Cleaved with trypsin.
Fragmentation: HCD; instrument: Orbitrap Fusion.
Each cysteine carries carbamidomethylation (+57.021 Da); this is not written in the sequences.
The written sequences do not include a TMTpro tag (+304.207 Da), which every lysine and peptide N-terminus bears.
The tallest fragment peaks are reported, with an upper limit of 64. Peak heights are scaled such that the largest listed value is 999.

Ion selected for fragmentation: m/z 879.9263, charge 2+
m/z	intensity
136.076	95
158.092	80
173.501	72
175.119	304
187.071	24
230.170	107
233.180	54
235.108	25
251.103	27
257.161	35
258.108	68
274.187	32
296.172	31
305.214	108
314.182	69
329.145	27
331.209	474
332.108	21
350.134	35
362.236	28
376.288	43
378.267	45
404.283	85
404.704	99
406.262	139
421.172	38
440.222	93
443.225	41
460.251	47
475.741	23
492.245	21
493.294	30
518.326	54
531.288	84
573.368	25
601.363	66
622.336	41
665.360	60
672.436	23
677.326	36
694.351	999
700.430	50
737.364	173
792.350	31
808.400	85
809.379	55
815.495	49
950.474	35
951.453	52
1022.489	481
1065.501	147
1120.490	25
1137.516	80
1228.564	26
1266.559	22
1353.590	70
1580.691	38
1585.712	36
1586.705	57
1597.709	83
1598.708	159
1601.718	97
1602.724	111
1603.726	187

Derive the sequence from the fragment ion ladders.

The uncharged mass of the precursor at m/z 879.9263 (2+) is 1757.838 Da.

y ions, from the C-terminus, starting at water plus a proton (19.018):
y1 175.119: +156.101 = R
y2 274.187: +99.068 = V
y3 331.209: +57.022 = G
y4 460.251: +129.042 = E
y5 531.288: +71.037 = A
y6 694.351: +163.063 = Y
y7 809.379: +115.028 = D
y9 951.453: +142.074 = possibly A + A
y10 1022.489: +71.036 = A
y11 1137.516: +115.027 = D
y12 1266.559: +129.043 = E
y13 1353.590: +87.031 = S
From the last y ion to the whole peptide (MH+): 405.26 = T with the terminal +304.21

b series (read from the N-terminus; start 1.007, a proton):
b1 406.262: +405.255 = T with the terminal +304.21
b2 493.294: +87.032 = S
b3 622.336: +129.042 = E
b4 737.364: +115.028 = D
b5 808.400: +71.036 = A
b7 950.474: +142.074 = possibly A + A
b8 1065.501: +115.027 = D
b9 1228.564: +163.063 = Y

Reading, N- to C-terminus: TSEDA[gap 142.074]DYAEGVR (unresolved stretches are given as masses).

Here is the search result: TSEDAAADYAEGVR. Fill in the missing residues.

AA weighs 142.074, for the gap of 142.074.
Calculated mass 1757.839 Da; observed 1757.838 Da.

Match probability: 99%
What each peak is: 694.351 is y6+ | 1022.489 is y10+ | 331.209 is y3+ | 175.119 is y1+ | 737.364 is b4+ | 1065.501 is b8+ | 406.262 is b1+ | 305.214 is whole tag | 136.076 is imm(Y) | 808.400 is b5+ | 531.288 is y5+ | 1137.516 is y11+ | 158.092 is y1-NH3+ | 1353.590 is y13+ | 314.182 is y3-NH3+ | 258.108 is internal-DAA | 809.379 is y7+ | 951.453 is y9+ | 460.251 is y4+ | 378.267 is a1+ | 622.336 is b3+ | 443.225 is y4-NH3+ | 421.172 is internal-AADY | 677.326 is y6-NH3+ | 257.161 is y2-NH3+ | 350.134 is internal-ADY | 950.474 is b7+ | 274.187 is y2+ | 792.350 is y7-NH3+ | 493.294 is b2+ | 329.145 is internal-DAAA | 1228.564 is b9+ | 235.108 is internal-YA | 1120.490 is y11-NH3+ | 187.071 is internal-DA | 1266.559 is y12+ | 332.108 is internal-SED